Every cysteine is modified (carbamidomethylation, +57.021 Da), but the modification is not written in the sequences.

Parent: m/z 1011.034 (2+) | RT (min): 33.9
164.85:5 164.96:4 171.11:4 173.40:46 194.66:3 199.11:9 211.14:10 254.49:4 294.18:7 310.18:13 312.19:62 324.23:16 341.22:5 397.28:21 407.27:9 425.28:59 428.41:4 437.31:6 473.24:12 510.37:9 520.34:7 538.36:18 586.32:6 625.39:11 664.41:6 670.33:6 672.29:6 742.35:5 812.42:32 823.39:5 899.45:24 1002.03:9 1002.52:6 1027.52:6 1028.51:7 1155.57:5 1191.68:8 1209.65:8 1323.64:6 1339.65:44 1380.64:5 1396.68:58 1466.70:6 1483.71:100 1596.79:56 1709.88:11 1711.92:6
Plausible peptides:
1) TPLIISGPSQQSPELYYK 99%
PTMs: none | Formula: C93H145N21O29 | Monoisotopic mass: 2020.0517 Da | Bond coverage: 13 of 17 | Protein match: Protein translocase subunit SecA (secA, A0A0D8FVV7) | Position in protein: 220-237 | Residues whose order the peaks leave open: T1-P2, P8-S9, P13-E14, Y17-K18
Fragment matches: 171.11 is a2+; 199.11 is b2+; 211.14 is int(PL); 294.18 is b3-H2O+; 310.18 is y2+; 312.19 is b3+; 324.23 is int(PLI); 397.28 is a4+; 407.27 is b4-H2O+; 425.28 is b4+; 437.31 is int(PLII); 473.24 is y3+; 510.37 is a5+; 520.34 is b5-H2O+; 538.36 is b5+; 586.32 is y4+; 625.39 is b6+; 664.41 is b7-H2O+; 670.33 is y11++; 742.35 is y13++; 812.42 is y6+; 899.45 is y7+; 1002.03 is p-H2O++; 1002.52 is p-NH3++; 1027.52 is y8+; 1155.57 is y9+; 1209.65 is b12+; 1339.65 is y11+; 1396.68 is y12+; 1483.71 is y13+; 1596.79 is y14+; 1709.88 is y15+

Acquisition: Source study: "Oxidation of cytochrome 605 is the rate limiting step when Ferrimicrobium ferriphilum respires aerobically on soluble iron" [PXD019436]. Sample organism: Ferrimicrobium acidiphilum DSM 19497. The enzyme used for digestion was trypsin. The fragmentation method was HCD, and the measurements were made on Orbitrap Fusion.